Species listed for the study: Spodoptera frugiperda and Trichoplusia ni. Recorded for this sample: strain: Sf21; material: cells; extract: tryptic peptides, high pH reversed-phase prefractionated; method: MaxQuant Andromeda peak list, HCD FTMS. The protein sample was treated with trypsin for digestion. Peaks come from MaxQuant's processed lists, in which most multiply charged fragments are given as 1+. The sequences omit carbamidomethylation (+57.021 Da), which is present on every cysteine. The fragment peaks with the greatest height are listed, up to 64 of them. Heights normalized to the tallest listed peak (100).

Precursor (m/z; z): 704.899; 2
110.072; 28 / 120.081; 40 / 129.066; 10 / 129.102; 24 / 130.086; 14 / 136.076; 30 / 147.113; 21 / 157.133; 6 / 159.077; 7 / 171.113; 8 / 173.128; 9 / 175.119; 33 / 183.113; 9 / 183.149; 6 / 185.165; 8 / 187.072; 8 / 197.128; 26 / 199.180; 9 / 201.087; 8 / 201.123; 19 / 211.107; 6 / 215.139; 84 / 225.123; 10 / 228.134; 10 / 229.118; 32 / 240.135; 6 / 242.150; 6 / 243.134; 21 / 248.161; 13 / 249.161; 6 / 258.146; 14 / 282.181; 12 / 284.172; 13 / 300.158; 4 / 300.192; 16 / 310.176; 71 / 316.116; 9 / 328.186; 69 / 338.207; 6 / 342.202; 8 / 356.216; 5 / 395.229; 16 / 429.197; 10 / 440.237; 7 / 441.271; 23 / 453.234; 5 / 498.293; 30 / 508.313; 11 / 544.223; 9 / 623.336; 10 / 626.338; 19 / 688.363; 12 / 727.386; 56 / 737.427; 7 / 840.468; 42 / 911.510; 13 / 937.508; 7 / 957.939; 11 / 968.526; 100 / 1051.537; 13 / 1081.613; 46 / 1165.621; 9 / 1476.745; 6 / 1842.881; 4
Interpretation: (+27.99)-LSVLGAITSVQHR
Reliability: 0.90
Molecular formula: C61H105N19O19; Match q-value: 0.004; Precursor neutral mass: 1407.783 Da; Residues whose order the peaks leave open: L1-S2, S9-V10, Q11-H12
Fragment assignments:
- 968.526: y9
- 215.139: internal-IT
- 310.176: b3-H2O
- 328.186: b3
- 727.386: y6
- 1081.613: y10
- 840.468: y7
- 175.119: y1
- 229.118: b2
- 498.293: b5
- 110.072: immonium H
- 197.128: internal-IT-H2O
- 441.271: b4
- 201.123: a2
- 626.338: y5
- 300.192: a3
- 911.510: y8
- 228.134: internal-VQ
- 129.066: internal-GA
- 171.113: internal-LG
- 440.237: y3
- 242.150: internal-LGA
- 211.107: b2-H2O